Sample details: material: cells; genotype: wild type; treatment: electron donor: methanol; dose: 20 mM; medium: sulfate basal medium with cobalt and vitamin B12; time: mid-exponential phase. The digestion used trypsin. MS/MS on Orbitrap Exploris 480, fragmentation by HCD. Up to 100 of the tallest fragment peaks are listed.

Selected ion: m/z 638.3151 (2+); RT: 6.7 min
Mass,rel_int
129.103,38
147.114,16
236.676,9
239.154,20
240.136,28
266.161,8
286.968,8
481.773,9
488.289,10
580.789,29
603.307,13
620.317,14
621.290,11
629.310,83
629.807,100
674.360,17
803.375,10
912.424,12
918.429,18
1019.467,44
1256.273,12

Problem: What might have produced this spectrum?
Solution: QKTDEADAAAQK (confidence 0.99)

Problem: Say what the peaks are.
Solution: 129.103: y1-H2O, 147.114: y1, 239.154: b2-H2O, 240.136: b2-NH3, 488.289: y5, 603.307: y6, 629.310: parent-H2O²⁺, 629.807: parent-NH3²⁺, 803.375: y8, 918.429: y9, 1019.467: y10

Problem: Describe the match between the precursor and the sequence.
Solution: The mass error is +4.2 ppm, as the calculated m/z is 638.3124.

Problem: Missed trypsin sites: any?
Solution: 1 (after K2).

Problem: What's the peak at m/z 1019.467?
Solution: The signal at m/z 1019.467 is annotated y10: the last 10 residues (TDEADAAAQK), charge 1+.